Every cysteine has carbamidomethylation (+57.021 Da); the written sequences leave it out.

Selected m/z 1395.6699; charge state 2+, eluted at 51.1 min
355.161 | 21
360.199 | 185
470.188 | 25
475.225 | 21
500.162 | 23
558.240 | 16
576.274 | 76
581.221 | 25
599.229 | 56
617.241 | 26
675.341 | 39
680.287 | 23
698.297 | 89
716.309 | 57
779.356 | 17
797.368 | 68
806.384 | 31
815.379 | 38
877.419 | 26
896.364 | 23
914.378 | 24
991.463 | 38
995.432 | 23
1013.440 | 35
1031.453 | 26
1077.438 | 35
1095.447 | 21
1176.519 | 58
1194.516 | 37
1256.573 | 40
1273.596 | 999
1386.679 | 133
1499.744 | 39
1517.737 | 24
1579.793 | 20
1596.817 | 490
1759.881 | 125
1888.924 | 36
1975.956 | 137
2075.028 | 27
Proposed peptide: VVEDDGTVSEYPLLPGQNAMVTDGQR
Confidence: near certain, 99%
Precursor error: +2.7 ppm; Bonds covered: 15 of 25; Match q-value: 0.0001; Protein: DNA-directed RNA polymerase subunit beta' (rpoC2, P73334); Protein's organism: Synechocystis sp.; Observed mass: 2789.325 Da; Order not fixed by the main ion series: V1-D5, G6-T7, P12-L13, P15-Q17, G24-R26
Interpreted peaks:
360.199: y3
475.225: y4
558.240: b5
576.274: y5
675.341: y6
698.297: b7-H2O
716.309: b7
797.368: b8-H2O
806.384: y7
815.379: b8
877.419: y8
991.463: y9
1013.440: b10-H2O
1031.453: b10
1194.516: b11
1256.573: y12-NH3
1273.596: y12
1386.679: y13
1517.737: b14
1579.793: y15-NH3
1596.817: y15
1759.881: y16
1888.924: y17
1975.956: y18
2075.028: y19

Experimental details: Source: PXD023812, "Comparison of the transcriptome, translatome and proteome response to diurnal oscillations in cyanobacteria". This sample is of Synechocystis sp. PCC 6803 substr. GT-I origin. The sample: strain: PCC 6803 substrain GT-I; material: cells; medium: BG-11; setting: turbidostat photobioreactor, artificial day-night light regime, 7% CO2. The protease here was trypsin. Run on Q Exactive HF, fragmented with HCD.